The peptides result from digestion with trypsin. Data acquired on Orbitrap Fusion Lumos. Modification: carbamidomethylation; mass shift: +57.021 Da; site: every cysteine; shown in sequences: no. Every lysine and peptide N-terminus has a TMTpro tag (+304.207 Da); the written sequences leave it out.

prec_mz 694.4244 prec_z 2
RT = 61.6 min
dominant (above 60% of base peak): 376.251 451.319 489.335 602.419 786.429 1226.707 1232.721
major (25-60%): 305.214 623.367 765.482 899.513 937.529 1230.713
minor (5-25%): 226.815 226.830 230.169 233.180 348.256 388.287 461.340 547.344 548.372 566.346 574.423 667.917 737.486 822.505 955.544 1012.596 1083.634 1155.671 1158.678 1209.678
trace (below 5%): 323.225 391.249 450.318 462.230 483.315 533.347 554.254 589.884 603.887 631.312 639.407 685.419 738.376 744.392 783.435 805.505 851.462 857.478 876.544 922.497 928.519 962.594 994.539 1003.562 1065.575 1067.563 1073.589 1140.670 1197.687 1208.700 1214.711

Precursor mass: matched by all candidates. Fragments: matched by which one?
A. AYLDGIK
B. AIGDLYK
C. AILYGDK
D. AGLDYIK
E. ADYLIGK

Answer C: AILYGDK. Number of matched b and y ions: 4 for A, 6 for B, 12 for C, 4 for D and 4 for E.

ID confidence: 0.99
Peak identities:
- whole tag, 305.214
- a(1), 348.256
- b(1), 376.251
- y(1), 451.319
- a(2), 461.340
- b(2), 489.335
- y(2), 566.346
- a(3), 574.423
- b(3), 602.419
- y(3), 623.367
- p-H2O^2, 685.419
- a(4), 737.486
- b(4), 765.482
- y(4), 786.429
- b(5), 822.505
- y(5), 899.513
- b(6), 937.529
- y(6), 1012.596